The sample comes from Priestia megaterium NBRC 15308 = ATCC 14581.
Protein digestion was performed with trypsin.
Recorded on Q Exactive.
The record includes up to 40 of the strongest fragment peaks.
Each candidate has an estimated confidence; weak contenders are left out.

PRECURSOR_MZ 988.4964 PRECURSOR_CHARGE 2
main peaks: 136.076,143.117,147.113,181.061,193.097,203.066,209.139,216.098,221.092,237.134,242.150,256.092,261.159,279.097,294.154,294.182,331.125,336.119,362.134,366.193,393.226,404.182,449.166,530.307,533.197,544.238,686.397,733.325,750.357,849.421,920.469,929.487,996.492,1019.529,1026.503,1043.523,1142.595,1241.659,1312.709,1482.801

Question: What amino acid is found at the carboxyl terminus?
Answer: Lysine [K].

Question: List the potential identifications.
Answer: GYDSAGIAVVNNEGVHVFK
Confidence in the match: 0.99

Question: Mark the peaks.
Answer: 147.113 [y1], 294.182 [y2], 530.307 [y4], 686.397 [y6], 929.487 [y8], 1043.523 [y9], 1142.595 [y10], 1241.659 [y11], 1312.709 [y12], 1482.801 [y14], 221.092 [b2], 336.119 [b3], 1026.503 [y9-NH3], 533.197 [b6-H2O], 193.097 [a2], 203.066 [internal-DS], 209.139 [internal-VH-CO], 216.098 [internal-SAG], 237.134 [internal-VH], 242.150 [internal-AGI], 279.097 [internal-YD], 294.154 [internal-GVH], 331.125 [internal-DSAG], 393.226 [internal-GVHV], 136.076 [Y immonium]

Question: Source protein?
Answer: Glutamine--fructose-6-phosphate aminotransferase [isomerizing] (glmS, A0A0B6ABH9), residues 28 to 46.

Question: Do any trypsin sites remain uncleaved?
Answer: Zero missed sites.